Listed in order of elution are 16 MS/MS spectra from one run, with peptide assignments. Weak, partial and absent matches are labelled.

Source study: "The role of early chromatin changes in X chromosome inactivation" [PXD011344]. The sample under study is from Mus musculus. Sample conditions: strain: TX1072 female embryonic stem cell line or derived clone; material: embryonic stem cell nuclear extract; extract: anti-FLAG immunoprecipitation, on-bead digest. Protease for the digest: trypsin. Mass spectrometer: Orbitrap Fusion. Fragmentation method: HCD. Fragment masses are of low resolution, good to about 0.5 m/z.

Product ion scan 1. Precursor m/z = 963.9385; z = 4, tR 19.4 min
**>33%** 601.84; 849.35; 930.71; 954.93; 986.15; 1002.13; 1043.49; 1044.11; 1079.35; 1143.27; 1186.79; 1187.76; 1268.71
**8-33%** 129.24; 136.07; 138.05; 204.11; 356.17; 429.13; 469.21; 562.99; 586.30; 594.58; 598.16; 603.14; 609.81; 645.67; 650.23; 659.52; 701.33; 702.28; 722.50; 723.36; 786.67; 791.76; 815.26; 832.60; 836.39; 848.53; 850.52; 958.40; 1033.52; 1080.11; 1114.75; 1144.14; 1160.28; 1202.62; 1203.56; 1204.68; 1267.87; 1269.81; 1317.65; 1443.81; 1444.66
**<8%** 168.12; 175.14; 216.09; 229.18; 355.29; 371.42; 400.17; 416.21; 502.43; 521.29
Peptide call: YKNNEAEPSGNLYSGAADGGADVKPQSGDTENQQSPR isolated at M+1
Reliability: 0.50
Alternatives: YKNNEAEPSGNLYSGAADGGADVKPQ(+0.98)SGDTENQQSPR (prob. 0.15); YKNNEAEPSGNLYSGAADGGADVKPQSGDTEN(+0.98)QQSPR (prob. 0.10); YKNNEAEPSGNLYSGAADGGADVKPQSGDTENQ(+0.98)QSPR (prob. 0.10); something else (prob. 0.15)
Fragment assignments for the first candidate: y24++ at 1186.79 | y21++ at 1079.35 | y19++ at 986.15 | b7 at 849.35 | y23++ at 1143.27 | y20++ at 1043.49 | y30+++ at 1002.13 | b25+++ or y15++ at 836.39 | y22++ at 1114.75 | y13++ at 722.50 | b7 13C at 850.52 | b12++ at 659.52 | b16++ at 848.53 | y14++ at 786.67 | y24+++ at 791.76 | b11++ at 603.14 | b9 at 1033.52 | b12 or b26++ at 1317.65 | y4-H2O at 469.21 | imm(Y) at 136.07 | y13 at 1443.81 | y11++ at 609.81 | y13 13C at 1444.66 | b4-H2O at 502.43 | y1 at 175.14 | b7-H2O++ at 416.21

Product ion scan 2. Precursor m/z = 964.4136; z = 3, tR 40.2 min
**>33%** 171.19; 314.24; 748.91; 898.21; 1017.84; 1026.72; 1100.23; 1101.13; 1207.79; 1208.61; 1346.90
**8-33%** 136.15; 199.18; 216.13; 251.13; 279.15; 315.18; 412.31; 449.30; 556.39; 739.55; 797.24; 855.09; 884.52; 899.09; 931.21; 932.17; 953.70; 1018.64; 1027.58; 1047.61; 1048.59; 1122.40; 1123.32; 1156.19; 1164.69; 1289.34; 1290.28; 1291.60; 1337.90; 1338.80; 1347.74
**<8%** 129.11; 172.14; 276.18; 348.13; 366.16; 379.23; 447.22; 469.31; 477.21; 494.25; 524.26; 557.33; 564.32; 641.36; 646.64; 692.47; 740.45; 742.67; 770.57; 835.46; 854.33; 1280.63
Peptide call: VVDYSQFQESDDADEDYGRDSGPPAK isolated at M+1
Reliability: 0.65
Alternatives: VVDYSQFQ(+0.98)ESDDADEDYGRDSGPPAK (prob. 0.20); something else (prob. 0.15)
The extra dalton could be deamidation or an isotope peak.
Fragment assignments for the first candidate: y20++ at 1100.23 | y22++ at 1207.79 | y24++ at 1346.90 | b3 at 314.24 | a2 at 171.19 | y19++ at 1026.72 | y17++ or y24+++ at 898.21 | b2 at 199.18 | y23++ at 1289.34 | y6 at 556.39 | y10 at 1047.61 | y14++ at 739.55 | y4 at 412.31 | y15++ at 797.24 | y25+++ at 931.21 | a4 at 449.30 | imm(Y) at 136.15 | y10 13C at 1048.59 | y12 at 1291.60 | y9 at 884.52 | y16++ at 854.33 | y12++ at 646.64 | b4 at 477.21 | y1-H2O at 129.11 | y6 13C at 557.33 | y5 at 469.31 | y10++ at 524.26 | b5 at 564.32 | b6 at 692.47

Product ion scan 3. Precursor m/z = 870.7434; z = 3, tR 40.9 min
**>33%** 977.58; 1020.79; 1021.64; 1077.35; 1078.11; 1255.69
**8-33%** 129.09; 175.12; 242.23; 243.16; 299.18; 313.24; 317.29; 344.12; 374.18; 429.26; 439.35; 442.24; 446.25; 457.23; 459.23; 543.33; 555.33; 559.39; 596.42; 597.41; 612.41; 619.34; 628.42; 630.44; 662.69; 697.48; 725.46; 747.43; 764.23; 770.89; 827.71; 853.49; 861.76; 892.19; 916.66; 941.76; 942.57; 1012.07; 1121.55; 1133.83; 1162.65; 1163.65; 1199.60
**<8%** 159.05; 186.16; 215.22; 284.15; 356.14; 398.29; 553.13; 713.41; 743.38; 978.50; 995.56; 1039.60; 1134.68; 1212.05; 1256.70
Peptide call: ASQGLISAVEN(+0.98)SESDSSEAKEEVSR
Reliability: 0.35
Alternatives: something else (prob. 0.65)
Fragment assignments: y19++ at 1020.79 | y20++ at 1077.35 | y18++ at 977.58 | y17++ at 941.76 | y22++ at 1162.65 | y16++ at 892.19 | y17+++ at 628.42 | y15++ or b9 at 827.71 | y19-H2O++ at 1012.07 | b4 at 344.12 | b5 at 457.23 | a5 at 429.26 | y12++ at 662.69 | y6++ at 374.18 | y1 at 175.12 | y12+++ at 442.24 | y10 at 1121.55 | b5-H2O at 439.35 | y21++ at 1133.83 | y6 at 747.43 | y5 at 619.34 | b2 at 159.05

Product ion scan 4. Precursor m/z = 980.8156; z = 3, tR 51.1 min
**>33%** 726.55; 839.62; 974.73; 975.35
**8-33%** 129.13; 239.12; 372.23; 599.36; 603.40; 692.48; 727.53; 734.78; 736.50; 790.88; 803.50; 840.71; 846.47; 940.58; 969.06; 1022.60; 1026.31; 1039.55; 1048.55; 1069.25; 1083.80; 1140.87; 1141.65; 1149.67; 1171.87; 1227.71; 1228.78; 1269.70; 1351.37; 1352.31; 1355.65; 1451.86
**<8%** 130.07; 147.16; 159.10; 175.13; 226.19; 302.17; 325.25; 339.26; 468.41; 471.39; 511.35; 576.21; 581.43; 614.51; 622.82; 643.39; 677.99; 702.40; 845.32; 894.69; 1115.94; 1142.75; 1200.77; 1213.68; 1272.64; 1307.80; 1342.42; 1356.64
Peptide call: HTSSTEMAVGNENILQSTVHTVSLNNR isolated at M+1
Reliability: 0.95
Fragment assignments: y15-H2O++ at 839.62 | parent-H2O+++ at 974.73 | y8 at 940.58 | b2 at 239.12 | y25++ at 1351.37 | y20++ at 1083.80 | y7 at 803.50 | b14++ at 736.50 | y11 at 1227.71 | y9-NH3 at 1022.60 | y12 at 1355.65 | y5 at 603.40 | b24+++ at 846.47 | y11 13C at 1228.78 | y9 at 1039.55 | b20++ at 1069.25 | y13++ at 734.78 | b8 at 845.32 | y12 13C at 1356.64 | y6 at 702.40 | y25-H2O++ at 1342.42 | y5++ at 302.17 | b6 at 643.39 | y1 at 175.13 | y11++ at 614.51 | b12++ at 622.82 | y22++ at 1213.68 | y24++ at 1307.80

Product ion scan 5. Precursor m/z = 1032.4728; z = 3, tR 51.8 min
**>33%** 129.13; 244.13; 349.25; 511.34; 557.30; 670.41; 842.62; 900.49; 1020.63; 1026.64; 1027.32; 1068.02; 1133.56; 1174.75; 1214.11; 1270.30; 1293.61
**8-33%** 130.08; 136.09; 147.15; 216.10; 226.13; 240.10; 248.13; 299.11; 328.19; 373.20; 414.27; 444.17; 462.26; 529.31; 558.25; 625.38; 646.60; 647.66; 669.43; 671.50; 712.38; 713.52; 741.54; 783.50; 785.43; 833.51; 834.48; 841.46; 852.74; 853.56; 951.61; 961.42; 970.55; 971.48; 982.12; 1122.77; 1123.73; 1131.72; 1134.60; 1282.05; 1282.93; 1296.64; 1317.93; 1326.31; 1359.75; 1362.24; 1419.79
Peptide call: KEDALLYQSKDYN(+0.98)DDYYEESYLTTK
Reliability: 0.90
Fragment assignments: parent-H2O+++ at 1026.64 | b15++ at 900.49 | y1-H2O at 129.13 | y9 at 1133.56 | b5 at 557.30 | b6 at 670.41 | b14++ at 842.62 | y17++ at 1068.02 | y20++ at 1270.30 | y3 at 349.25 | y8 at 970.55 | y9 13C at 1134.60 | b21++ or y21-H2O++ at 1317.93 | imm(Y) at 136.09 | b7 at 833.51 | y7 at 841.46 | y15-H2O++ at 951.61 | y10 at 1296.64 | y4 at 462.26 | y2 at 248.13 | b11++ at 646.60 | b8 at 961.42 | y6 at 712.38 | b6 13C at 671.50 | y22++ at 1362.24 | b16++ at 982.12 | y1 at 147.15 | y8 13C at 971.48 | y5 at 625.38 | b3 at 373.20 | b2-H2O at 240.10 | b13++ at 785.43 | b4 at 444.17 | a5 at 529.31 | b5 13C at 558.25 | y23++ at 1419.79

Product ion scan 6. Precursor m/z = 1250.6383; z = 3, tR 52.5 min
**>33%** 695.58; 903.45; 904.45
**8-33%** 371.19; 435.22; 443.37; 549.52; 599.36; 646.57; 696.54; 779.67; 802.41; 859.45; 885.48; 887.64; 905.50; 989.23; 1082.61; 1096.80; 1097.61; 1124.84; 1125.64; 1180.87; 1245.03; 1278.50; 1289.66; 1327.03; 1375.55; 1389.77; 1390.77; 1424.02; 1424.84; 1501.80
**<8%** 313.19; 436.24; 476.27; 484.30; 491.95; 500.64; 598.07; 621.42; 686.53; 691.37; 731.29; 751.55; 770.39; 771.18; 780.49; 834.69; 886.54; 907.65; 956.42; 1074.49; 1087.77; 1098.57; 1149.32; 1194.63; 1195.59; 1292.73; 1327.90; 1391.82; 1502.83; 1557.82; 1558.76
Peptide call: RYDPAQATPPPPPLPSQYSQ(+0.98)PAPPLSSSSLHIHSK
Reliability: 0.70
Alternatives: RYDPAQATPPPPPLPSQ(+0.98)YSQPAPPLSSSSLHIHSK (prob. 0.15); RYDPAQATPPPPPLPSQYSQPAPPLSSSSLHIHSK isolated at M+1 (prob. 0.10)
Fragment assignments for the first candidate: b8 at 903.45 | y13++ at 695.58 | b8 13C at 904.45 | y15++ at 779.67 | parent-H2O+++ at 1245.03 | y21++ at 1124.84 | y13 at 1389.77 | y27++ at 1424.02 | b3 at 435.22 | y25++ at 1327.03 | y13 13C at 1390.77 | b8-H2O or y25+++ at 885.48 | b12++ or y18+++ at 646.57 | y26++ at 1375.55 | y17++ at 887.64 | b14 at 1501.80 | y3 at 371.19 | b24++ or y24++ at 1278.50 | b10++ at 549.52 | b7 at 802.41 | b18++ at 989.23 | y10 at 1082.61 | b11 at 1194.63 | b14 13C at 1502.83 | y12 at 1292.73 | y5 at 621.42 | b14++ at 751.55 | b17++ at 907.65 | b6 at 731.29 | b3 13C at 436.24 | y15 13C at 1558.76 | y4 at 484.30 | y15 at 1557.82

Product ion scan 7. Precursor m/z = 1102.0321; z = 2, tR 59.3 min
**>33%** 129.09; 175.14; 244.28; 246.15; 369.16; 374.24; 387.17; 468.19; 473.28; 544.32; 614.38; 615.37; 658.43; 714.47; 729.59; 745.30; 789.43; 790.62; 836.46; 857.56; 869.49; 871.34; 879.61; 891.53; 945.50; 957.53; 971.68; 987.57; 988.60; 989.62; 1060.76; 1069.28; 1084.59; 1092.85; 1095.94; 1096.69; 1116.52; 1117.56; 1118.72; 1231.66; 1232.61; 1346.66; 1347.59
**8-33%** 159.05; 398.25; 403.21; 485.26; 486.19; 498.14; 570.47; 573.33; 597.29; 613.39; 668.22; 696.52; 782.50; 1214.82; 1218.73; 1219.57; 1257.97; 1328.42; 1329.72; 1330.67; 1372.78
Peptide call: AVDTVELQDNGDGVMNAVQAR isolated at M+1
Reliability: 0.95
Fragment assignments: y9 at 945.50 | y13 at 1346.66 | y3 at 374.24 | y13 13C at 1347.59 | y1 at 175.14 | y6 at 658.43 | b6 at 615.37 | y7 at 789.43 | b4 at 387.17 | y12 at 1231.66 | parent-H2O++ at 1092.85 | y5 at 544.32 | y4 at 473.28 | y2 at 246.15 | y11 at 1117.56 | y13-NH3 13C at 1330.67 | b5 at 486.19 | y13-NH3 at 1329.72 | b6-H2O at 597.29

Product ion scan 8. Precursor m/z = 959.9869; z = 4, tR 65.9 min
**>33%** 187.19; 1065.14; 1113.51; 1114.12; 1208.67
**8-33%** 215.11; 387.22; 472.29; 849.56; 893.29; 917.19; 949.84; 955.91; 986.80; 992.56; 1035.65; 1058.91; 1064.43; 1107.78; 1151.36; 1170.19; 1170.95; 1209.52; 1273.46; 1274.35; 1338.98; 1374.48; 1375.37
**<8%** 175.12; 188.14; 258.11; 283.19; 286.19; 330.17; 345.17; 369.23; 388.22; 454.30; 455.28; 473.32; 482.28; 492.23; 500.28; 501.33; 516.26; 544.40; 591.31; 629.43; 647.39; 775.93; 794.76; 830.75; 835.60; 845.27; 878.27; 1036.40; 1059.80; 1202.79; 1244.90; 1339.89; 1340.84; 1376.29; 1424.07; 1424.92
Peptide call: unidentified

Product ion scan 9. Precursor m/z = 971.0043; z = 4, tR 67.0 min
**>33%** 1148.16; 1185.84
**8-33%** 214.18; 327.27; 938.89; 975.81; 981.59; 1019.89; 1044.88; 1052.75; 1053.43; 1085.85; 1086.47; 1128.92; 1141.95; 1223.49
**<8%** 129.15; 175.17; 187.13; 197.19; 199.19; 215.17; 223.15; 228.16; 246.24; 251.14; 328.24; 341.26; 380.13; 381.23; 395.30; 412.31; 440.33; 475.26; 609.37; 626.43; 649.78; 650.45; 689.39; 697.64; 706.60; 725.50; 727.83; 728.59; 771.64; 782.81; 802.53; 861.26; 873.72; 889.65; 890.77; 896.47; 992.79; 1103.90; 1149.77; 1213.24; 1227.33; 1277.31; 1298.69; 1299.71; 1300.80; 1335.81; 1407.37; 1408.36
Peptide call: VNIIGEVVDQGSTDLKIDHTGFSPHAAIYSTRPDVK isolated at M+1
Reliability: 0.98
Fragment assignments: b2 at 214.18 | y29+++ at 1052.75 | y28+++ at 1019.89 | b3 at 327.27 | y30+++ at 1085.85 | b32+++ or y32-H2O+++ at 1141.95 | y26+++ at 938.89 | y27+++ at 981.59 | y31+++ at 1128.92 | y18++ at 992.79 | y10 at 1149.77 | y22++ at 1227.33 | b6 at 626.43 | y2 at 246.24 | b7 at 725.50 | y7 at 802.53 | y16++ at 873.72 | y26++ at 1407.37 | y2-H2O at 228.16

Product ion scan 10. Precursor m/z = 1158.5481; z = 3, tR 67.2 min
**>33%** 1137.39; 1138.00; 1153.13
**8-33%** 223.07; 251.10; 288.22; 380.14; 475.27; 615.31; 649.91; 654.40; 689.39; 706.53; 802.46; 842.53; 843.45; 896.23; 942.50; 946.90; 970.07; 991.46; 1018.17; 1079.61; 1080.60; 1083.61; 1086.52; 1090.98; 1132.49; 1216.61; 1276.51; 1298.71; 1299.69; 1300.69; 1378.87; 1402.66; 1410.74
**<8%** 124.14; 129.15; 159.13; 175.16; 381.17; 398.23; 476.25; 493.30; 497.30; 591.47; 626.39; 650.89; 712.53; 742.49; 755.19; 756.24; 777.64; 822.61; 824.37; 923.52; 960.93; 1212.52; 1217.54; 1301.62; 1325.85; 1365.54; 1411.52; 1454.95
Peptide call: YPIEHGIITNWDDM(+15.99)EKIWHHTFYNELR
Reliability: 0.80
Alternatives: something else (prob. 0.20)
Fragment assignments: y8 at 1079.61 | y23+++ at 991.46 | a4 at 475.27 | b14-H2O++ at 842.53 | y9 at 1216.61 | y8 13C at 1080.60 | y10 at 1402.66 | y7 at 942.50 | y15++ at 1018.17 | y2 at 288.22 | y19++ at 1276.51 | y9 13C at 1217.54 | y6-NH3 at 824.37 | b8 at 923.52 | y12++ at 822.61 | y1 at 175.16 | imm(W) at 159.13

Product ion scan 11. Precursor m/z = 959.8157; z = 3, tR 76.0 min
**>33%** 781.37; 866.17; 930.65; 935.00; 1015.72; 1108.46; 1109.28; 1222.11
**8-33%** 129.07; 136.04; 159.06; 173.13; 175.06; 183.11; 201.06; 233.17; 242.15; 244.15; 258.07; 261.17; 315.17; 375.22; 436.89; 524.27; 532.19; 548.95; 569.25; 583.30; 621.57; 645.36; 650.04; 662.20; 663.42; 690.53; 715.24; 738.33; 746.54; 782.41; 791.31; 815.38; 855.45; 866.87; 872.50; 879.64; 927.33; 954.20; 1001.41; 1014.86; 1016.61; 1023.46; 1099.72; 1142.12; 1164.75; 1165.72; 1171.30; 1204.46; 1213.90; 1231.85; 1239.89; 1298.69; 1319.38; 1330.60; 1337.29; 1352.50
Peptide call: SSMENLWGLQPRPSASLLQ(+0.98)PTASYSR
Reliability: 0.80
Alternatives: something else (prob. 0.20)
Fragment assignments: y20++ at 1108.46 | y19++ at 1015.72 | y16++ at 866.17 | y22++ at 1222.11 | y7 at 781.37 | y17++ at 930.65 | parent-H2O+++ at 954.20 | b9-NH3 at 1001.41 | y9 at 1023.46 | y20-H2O++ at 1099.72 | b6 at 662.20 | y7 13C at 782.41 | imm(Y) at 136.04 | y22+++ at 815.38 | y1 or b2 at 175.06 | imm(W) at 159.06 | y2-H2O at 244.15 | b5-NH3 at 532.19 | y24++ or b25++ at 1352.50 | y5 at 583.30

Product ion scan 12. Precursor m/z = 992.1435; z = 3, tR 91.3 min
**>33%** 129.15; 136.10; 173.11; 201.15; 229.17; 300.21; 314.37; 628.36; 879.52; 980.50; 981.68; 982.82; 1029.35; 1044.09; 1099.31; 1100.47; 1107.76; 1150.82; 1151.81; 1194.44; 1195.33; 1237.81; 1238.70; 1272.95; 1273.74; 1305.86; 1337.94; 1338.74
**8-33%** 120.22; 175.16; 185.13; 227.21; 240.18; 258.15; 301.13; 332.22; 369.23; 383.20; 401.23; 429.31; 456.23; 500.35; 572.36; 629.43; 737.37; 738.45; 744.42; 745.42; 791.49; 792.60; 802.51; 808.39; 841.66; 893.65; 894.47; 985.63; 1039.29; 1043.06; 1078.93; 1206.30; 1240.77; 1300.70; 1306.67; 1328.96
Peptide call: SLVEASSSGVSVLSLCEKGDAM(+15.99)IMEETGK isolated at M+1
Reliability: 0.45
Alternatives: SLVEASSSGVSVLSLCEKGDAMIM(+15.99)EETGK isolated at M+1 (prob. 0.45)
Localization is not certain.
Fragment assignments for the first candidate: b2 at 201.15 | y24++ at 1237.81 | y23++ at 1194.44 | a2 at 173.11 | y26++ at 1337.94 | y19++ at 1029.35 | y22++ at 1150.82 | b3 at 300.21 | y1-H2O at 129.15 | y25++ at 1272.95 | y16++ at 879.52 | y20++ at 1078.93 | y18++ at 985.63 | b4 at 429.31 | b24++ at 1206.30 | b5 at 500.35 | a4 at 401.23

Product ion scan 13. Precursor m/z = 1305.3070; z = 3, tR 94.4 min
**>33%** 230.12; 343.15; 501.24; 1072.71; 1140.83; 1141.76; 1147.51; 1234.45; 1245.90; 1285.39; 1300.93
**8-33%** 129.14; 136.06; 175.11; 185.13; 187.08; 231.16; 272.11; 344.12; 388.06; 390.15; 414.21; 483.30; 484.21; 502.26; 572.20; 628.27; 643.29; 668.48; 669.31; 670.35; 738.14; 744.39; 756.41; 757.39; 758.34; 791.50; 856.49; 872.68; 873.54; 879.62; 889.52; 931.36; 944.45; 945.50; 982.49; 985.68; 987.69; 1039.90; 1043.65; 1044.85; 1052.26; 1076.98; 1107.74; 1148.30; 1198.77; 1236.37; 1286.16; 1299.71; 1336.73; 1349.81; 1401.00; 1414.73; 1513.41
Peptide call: unassigned

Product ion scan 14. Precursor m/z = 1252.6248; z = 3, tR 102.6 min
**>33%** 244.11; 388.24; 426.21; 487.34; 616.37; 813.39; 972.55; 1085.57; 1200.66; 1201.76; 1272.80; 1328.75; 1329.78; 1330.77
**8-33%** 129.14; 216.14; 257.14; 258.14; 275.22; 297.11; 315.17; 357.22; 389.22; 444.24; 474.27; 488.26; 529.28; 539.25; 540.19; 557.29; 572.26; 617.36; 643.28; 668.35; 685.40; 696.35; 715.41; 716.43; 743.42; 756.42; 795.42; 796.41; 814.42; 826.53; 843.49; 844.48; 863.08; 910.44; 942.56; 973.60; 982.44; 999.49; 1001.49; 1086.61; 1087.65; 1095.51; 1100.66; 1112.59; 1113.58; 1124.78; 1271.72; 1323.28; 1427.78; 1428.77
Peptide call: EANELQQWITEKEAALTNEEVGADLEQVEVLQK isolated at M+1
Reliability: 0.55
Alternatives: EANELQQWITEKEAALTN(+0.98)EEVGADLEQVEVLQK (prob. 0.20); something else (prob. 0.25)
Fragment assignments for the first candidate: y12 13C at 1329.78 | y12 at 1328.75 | y3 at 388.24 | y5 at 616.37 | y10 at 1200.66 | y4++ at 244.11 | y4 at 487.34 | b4-H2O at 426.21 | y8 at 972.55 | b7 at 813.39 | y9 at 1085.57 | y11 at 1271.72 | y7 at 843.49 | b8 at 999.49 | b8-NH3 at 982.44 | y2-NH3 at 258.14 | b5 at 557.29 | y6 at 715.41 | y9 13C at 1086.61 | b5-NH3 at 540.19 | b4 at 444.24 | y8 13C at 973.60 | b7-NH3 at 796.41 | y2 at 275.22 | b3 at 315.17 | b7 13C at 814.42 | b6 at 685.40 | y7-NH3 at 826.53 | y13 at 1427.78 | b9 at 1112.59 | b3-H2O at 297.11 | y1-H2O at 129.14 | y3 13C at 389.22 | y2-H2O at 257.14 | b5-H2O at 539.25 | b7-H2O at 795.42 | b6-NH3 at 668.35 | b9-NH3 at 1095.51 | a5 at 529.28

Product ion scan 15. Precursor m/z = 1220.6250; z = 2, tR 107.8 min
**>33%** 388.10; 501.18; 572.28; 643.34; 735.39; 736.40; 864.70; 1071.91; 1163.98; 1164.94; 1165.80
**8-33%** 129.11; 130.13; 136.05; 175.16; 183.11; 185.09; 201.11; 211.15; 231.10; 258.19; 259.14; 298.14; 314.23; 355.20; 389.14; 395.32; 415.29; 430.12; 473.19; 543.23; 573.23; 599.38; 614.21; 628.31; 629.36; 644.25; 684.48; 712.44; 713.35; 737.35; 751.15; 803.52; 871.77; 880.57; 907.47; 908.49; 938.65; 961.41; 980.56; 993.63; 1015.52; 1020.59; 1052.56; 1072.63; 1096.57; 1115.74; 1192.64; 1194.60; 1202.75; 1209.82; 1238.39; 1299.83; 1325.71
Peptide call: IPSPIGFPSGPQ(+0.98)QLLGDPFQGMR
Reliability: 0.40
Alternatives: IPSPIGFPSGPQQ(+0.98)LLGDPFQGMR (prob. 0.30); IPSPIGFPSGPQQLLGDPFQGMR isolated at M+1 (prob. 0.10); something else (prob. 0.20)
Fragment assignments for the first candidate: y6 at 735.39 | y20++ at 1071.91 | y6 13C at 736.40 | y16++ at 864.70 | y22++ at 1163.98 | b7 at 712.44 | b3 at 298.14 | y1 at 175.16 | a2 at 183.11 | y17++ at 938.65 | y9 at 1020.59 | a7 at 684.48 | y4-H2O at 473.19 | b4 at 395.32 | y8 at 907.47 | b2 at 211.15

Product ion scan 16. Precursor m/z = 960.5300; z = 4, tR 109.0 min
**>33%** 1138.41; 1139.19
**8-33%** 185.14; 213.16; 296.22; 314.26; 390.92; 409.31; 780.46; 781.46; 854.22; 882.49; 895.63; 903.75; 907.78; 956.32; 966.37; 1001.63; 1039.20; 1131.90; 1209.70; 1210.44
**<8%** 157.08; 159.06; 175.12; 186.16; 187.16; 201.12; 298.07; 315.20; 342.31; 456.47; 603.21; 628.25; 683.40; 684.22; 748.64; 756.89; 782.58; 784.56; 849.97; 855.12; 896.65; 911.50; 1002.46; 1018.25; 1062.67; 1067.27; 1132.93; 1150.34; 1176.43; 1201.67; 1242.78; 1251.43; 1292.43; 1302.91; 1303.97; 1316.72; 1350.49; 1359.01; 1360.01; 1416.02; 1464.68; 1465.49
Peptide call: LVTLPEAIHFLTEIQVLDVRENPSLVMPPKPADR isolated at M+1
Reliability: 0.85
Alternatives: something else (prob. 0.15)
Fragment assignments: y30+++ at 1138.41 | y15++ at 854.22 | y7 at 780.46 | y7++ at 390.92 | b3 at 314.26 | y26+++ at 1001.63 | y7 13C at 781.46 | y16++ at 903.75 | a2 at 185.14 | b3-H2O at 296.22 | b2 at 213.16 | b4-H2O at 409.31 | y27+++ at 1039.20 | y1 at 175.12 | y8 at 911.50 | y19++ at 1067.27 | y6++ at 342.31 | y6 at 683.40 | y1-H2O at 157.08 | y23++ at 1302.91